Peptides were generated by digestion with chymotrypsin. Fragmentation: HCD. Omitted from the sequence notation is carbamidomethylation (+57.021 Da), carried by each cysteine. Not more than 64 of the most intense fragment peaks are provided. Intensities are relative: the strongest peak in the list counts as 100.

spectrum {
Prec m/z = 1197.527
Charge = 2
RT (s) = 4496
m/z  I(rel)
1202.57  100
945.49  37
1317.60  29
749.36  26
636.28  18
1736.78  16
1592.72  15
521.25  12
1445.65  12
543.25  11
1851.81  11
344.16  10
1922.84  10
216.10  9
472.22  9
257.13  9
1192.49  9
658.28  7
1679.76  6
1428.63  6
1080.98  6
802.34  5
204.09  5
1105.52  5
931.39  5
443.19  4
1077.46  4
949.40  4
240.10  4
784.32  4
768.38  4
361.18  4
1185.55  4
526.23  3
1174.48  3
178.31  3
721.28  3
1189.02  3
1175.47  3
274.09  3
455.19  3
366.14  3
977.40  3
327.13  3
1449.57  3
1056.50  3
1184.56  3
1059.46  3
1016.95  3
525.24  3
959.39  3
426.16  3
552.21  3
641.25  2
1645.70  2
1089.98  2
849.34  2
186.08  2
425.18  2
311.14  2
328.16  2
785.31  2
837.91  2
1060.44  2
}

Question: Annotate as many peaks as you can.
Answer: 521.25 -> y4, 636.28 -> y5, 749.36 -> y6, 945.49 -> y8, 1105.52 -> y9, 1202.57 -> y10, 1317.60 -> y11, 1445.65 -> y12, 1592.72 -> y13, 1679.76 -> y14, 1736.78 -> y15, 1851.81 -> y16, 1922.84 -> y17, 1089.98 -> y19++, 216.10 -> b2, 344.16 -> b3, 472.22 -> b4, 543.25 -> b5, 658.28 -> b6, 802.34 -> b8, 949.40 -> b9, 1077.46 -> b10, 1192.49 -> b11, 1449.57 -> b13, 1645.70 -> b15, 1184.56 -> y10-H2O, 1185.55 -> y10-NH3, 1428.63 -> y12-NH3, 1016.95 -> y18-H2O++, 1080.98 -> y19-H2O++, 327.13 -> b3-NH3, 455.19 -> b4-NH3, 525.24 -> b5-H2O, 526.23 -> b5-NH3, 641.25 -> b6-NH3, 784.32 -> b8-H2O, 785.31 -> b8-NH3, 931.39 -> b9-H2O, 1059.46 -> b10-H2O, 1060.44 -> b10-NH3, 1174.48 -> b11-H2O, 1175.47 -> b11-NH3, 1189.02 -> precursor-NH3++, 257.13 -> internal QQ, 328.16 -> internal QQA, 443.19 -> internal QQAD

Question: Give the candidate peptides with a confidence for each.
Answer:
* SQQQADGSFQDPCPVLDRSMQ (confidence 0.99)

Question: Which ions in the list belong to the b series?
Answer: b2, b3, b4, b5, b6, b8, b9, b10, b11, b13 and b15.